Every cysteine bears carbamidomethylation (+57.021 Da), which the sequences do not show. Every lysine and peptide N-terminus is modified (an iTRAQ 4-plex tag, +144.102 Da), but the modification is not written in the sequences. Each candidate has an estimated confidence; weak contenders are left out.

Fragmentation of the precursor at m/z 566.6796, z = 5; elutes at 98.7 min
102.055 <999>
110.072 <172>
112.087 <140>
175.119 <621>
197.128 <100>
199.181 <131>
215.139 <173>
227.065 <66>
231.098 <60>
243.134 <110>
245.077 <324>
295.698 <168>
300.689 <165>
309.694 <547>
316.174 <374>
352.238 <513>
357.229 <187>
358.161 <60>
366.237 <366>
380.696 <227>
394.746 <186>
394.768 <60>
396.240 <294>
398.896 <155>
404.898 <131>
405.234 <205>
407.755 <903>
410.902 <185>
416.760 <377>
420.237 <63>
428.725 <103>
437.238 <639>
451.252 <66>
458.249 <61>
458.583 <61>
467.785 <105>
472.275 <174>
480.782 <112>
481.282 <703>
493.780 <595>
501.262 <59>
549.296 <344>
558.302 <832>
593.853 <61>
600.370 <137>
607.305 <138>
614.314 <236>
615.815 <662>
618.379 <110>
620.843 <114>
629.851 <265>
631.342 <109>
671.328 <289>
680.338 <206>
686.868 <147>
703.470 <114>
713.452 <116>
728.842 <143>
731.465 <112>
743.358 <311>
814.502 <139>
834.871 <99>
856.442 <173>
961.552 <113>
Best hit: KNSITEIS(+79.97)DNEDELLEYHRR
Confidence: likely, 80%
Could also be: KNSIT(+79.97)EISDNEDELLEYHRR, unlikely, 15%
The doubt is over which residue is modified.
Species: Mus musculus
Fragment assignments (best match): 175.12 = y1, 631.34 = y4, 316.17 = y4++, 380.70 = y5++, 437.24 = y6++, 493.78 = y7++, 558.30 = y8++, 615.82 = y9++, 680.34 = y10++, 618.38 = b3, 309.69 = b3++, 731.47 = b4, 366.24 = b4++, 416.76 = b5++, 961.55 = b6, 481.28 = b6++, 451.25 = y3-NH3, 614.31 = y4-NH3, 743.36 = y5-NH3, 856.44 = y6-NH3, 428.73 = y6-NH3++, 549.30 = y8-H2O++, 607.31 = y9-NH3++, 671.33 = y10-H2O++, 728.84 = y11-NH3++, 600.37 = b3-H2O, 300.69 = b3-H2O++, 713.45 = b4-H2O, 357.23 = b4-H2O++, 814.50 = b5-H2O, 407.76 = b5-H2O++, 472.28 = b6-H2O++, 629.85 = b9-H3PO4++, 686.87 = b10-H3PO4++, 703.47 = a4, 197.13 = internal IT-H2O, 215.14 = internal IT, 227.07 = internal ED-H2O, 231.10 = internal TE, 243.13 = internal EI, 245.08 = internal ED, 358.16 = internal DEL, 102.06 = imm(E), 110.07 = imm(H), 112.09 = imm(R-NH3)

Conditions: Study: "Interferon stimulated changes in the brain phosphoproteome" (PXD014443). Taxon: Mus musculus. Experimental condition: material: primary astrocytes; extract: singly phosphorylated peptides; fraction: 2. Proteins were subjected to digestion with trypsin. The instrument was Q Exactive.